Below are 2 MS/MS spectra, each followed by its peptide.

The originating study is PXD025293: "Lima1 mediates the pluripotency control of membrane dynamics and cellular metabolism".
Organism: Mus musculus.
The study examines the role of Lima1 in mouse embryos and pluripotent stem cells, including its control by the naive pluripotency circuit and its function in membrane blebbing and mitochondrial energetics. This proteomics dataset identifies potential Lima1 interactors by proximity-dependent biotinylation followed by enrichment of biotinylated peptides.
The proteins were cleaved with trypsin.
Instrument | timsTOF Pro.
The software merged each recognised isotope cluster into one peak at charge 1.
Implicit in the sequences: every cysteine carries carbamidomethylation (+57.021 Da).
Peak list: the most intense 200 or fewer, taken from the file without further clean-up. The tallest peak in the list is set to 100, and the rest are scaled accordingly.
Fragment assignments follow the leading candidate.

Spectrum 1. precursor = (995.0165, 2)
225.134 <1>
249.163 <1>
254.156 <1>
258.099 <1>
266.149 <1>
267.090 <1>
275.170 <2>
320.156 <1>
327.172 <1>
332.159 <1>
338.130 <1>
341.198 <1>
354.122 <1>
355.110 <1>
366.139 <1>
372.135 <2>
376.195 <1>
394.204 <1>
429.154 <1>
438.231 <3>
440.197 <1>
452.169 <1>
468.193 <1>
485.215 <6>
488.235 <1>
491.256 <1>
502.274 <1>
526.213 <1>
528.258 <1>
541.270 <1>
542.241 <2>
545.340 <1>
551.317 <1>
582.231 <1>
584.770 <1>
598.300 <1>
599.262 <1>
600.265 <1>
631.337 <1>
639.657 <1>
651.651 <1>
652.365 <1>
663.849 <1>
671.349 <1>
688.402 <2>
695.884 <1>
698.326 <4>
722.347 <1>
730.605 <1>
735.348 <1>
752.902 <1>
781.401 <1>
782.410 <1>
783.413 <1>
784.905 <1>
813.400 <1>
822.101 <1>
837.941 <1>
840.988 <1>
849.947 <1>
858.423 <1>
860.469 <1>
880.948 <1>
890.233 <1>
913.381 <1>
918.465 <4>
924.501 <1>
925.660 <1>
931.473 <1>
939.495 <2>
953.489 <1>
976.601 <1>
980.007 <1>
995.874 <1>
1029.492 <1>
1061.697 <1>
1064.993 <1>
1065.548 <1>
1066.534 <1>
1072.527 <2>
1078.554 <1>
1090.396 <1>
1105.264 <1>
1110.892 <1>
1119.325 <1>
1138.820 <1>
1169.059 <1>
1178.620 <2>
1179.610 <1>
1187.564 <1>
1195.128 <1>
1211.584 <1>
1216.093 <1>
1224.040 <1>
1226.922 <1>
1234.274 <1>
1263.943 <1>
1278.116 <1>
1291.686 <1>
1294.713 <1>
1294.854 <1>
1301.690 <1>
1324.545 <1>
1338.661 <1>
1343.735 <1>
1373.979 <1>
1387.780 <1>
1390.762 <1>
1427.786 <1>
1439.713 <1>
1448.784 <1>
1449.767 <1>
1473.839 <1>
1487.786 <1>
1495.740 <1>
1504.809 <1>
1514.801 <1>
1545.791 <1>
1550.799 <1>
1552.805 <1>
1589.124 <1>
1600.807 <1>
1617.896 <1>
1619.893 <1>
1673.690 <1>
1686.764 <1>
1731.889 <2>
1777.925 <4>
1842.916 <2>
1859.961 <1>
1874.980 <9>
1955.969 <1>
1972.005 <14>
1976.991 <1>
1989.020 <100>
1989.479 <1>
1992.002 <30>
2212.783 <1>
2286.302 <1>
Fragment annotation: 275.170 y2 +QK, 438.231 y3 +Y, 551.317 y4 +L, 652.365 y5 +T, 781.401 y6 +E, 918.465 y7 +H, 1178.620 y9 +LF, 1291.686 y10 +I, 1390.762 y11 +V, 695.884 y11 2+, 1504.809 y13 +GG, 752.902 y13 2+, 1617.896 y14 +I, 1777.925 y15 +C, 1874.980 y16 +P, 372.135 b3 +NPC, 485.215 b4 +I, 542.241 b5 +G, 599.262 b6 +G, 698.326 b7 +V, 924.501 b9 +IL, 1842.916 b16, 1487.786 y13-NH3, 880.948 y15-NH3 2+, 354.122 b3-H2O, 355.110 b3-NH3, 468.193 b4-NH3, 582.231 b6-NH3, 1989.020 parent
Likeliest peptide: NPCIGGVILFHETLYQK (confidence 99%)
Formula: C91H141N23O25S | Cleavages seen: 16 of 16 | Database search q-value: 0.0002 | Stretches of unproven order: none

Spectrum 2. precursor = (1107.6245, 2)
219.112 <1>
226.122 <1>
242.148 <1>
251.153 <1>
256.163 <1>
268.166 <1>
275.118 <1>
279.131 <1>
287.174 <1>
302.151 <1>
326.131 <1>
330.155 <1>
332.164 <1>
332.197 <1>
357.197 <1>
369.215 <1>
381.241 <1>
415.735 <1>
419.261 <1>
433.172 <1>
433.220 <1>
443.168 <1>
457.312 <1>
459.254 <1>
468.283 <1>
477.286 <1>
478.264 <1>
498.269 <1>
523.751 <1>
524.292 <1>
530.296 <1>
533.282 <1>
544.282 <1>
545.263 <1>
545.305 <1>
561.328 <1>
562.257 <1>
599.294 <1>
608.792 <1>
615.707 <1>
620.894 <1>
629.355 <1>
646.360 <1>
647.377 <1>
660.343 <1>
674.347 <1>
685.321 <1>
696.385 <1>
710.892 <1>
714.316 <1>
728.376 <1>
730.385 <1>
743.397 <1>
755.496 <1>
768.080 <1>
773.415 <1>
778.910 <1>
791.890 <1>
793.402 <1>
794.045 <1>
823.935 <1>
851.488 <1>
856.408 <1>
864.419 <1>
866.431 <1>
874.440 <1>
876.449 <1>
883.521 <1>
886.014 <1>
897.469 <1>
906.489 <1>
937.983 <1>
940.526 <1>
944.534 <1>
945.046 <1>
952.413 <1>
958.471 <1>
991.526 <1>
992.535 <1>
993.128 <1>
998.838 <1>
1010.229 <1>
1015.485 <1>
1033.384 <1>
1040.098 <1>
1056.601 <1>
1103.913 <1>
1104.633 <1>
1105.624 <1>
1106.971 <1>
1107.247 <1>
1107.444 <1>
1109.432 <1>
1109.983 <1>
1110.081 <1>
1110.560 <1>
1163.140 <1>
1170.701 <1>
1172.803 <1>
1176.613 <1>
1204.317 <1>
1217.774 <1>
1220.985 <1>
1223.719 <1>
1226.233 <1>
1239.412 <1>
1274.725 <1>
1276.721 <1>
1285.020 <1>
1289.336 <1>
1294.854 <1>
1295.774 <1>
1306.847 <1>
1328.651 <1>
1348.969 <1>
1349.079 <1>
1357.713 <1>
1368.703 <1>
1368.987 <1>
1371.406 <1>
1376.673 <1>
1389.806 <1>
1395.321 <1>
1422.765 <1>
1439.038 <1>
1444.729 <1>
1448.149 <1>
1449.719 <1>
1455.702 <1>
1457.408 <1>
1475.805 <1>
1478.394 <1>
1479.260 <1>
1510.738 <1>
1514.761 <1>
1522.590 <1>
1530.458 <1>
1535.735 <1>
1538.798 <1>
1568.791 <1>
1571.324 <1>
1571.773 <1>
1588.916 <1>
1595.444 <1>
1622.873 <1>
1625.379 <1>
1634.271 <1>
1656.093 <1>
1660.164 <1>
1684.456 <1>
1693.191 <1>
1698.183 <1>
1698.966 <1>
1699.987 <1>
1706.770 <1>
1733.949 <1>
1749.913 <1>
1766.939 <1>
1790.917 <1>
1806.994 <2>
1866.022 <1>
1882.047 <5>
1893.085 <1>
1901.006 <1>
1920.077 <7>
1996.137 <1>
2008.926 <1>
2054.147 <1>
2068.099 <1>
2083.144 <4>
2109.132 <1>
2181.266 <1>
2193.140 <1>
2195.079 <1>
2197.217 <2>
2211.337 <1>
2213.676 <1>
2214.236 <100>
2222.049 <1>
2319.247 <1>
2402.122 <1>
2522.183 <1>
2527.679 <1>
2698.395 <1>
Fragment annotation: 545.305 y4, 730.385 y6 +GQ, 940.526 y8 +PI, 1223.719 y11 +LGL, 1698.966 y15, 1996.137 y18 +LPS, 219.112 b2 +FA, 332.197 b3 +L, 991.526 b9, 1274.725 b12 +LGL, 1806.994 b17, 1920.077 b18 +I, 2083.144 b19 +Y, 1866.022 y17-NH3, 498.269 b5-H2O, 629.355 b12-NH3 2+, 2214.236 parent
Likeliest peptide: FALPSPQHILGLPIGQHIYL (confidence 90%)
Formula: C107H164N26O25 | Cleavages seen: 10 of 19 | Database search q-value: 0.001 | Protein match: NADH-cytochrome b5 reductase 3 (Cyb5r3, Q9DCN2) | Protein positions: 62-81 | Stretches of unproven order: F1-A2, P4-S5, P6-I9, L10-L12, P13-I14, G15-Q16